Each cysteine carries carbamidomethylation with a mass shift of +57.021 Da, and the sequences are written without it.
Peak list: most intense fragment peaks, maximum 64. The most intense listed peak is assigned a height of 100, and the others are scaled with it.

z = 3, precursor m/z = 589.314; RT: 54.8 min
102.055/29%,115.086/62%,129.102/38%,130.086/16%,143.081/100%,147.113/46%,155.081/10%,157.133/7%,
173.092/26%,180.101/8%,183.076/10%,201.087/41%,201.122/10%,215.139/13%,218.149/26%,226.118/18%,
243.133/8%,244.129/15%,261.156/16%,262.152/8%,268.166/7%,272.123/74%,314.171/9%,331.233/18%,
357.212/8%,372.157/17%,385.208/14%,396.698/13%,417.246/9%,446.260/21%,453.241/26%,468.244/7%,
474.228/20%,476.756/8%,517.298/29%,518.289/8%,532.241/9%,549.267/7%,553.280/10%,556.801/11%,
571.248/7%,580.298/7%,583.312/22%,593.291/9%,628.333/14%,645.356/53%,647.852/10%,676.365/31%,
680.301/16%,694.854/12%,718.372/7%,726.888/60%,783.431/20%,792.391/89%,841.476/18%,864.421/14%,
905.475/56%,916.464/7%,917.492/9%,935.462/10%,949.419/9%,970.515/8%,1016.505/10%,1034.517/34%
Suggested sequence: EAITGHRPTWTVGVNK (0.90)
Modifications: none | Formula: C78H124N24O23 | Monoisotopic mass: 1764.9271 Da | Cleavages seen: 7 of 15 | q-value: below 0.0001 | Observed mass: 1764.920 Da | Order taken from the database: E1-A2, H6-V12, G13-V14
Annotation:
mz,ion
147.113,y1
261.156,y2
417.246,y4
647.852,y11^2
676.365,y12^2
726.888,y13^2
783.431,y14^2
201.087,b2
314.171,b3
129.102,y1-18
130.086,y1-17
244.129,y2-17
718.372,y13-17^2
183.076,b2-18
694.854,b13-18^2
102.055,a1
173.092,a2
583.312,prec-18^3
357.212,int. TVGV
Apparently also in the isolation window: AAELM[+15.9949]QADLAK, charge 2, m/z 588.80; its peaks: b2 143.081, y2 218.149, b3 272.123, y3 331.233, b4 385.208, y4 446.260, y5 517.298, b5 532.241, y6 645.356, y7 792.391, y8 905.475, y9 1034.517

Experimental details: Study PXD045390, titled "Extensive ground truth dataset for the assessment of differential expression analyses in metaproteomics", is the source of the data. Protease: trypsin. The measurements used Orbitrap Exploris 480 as the mass spectrometer and HCD for fragmentation.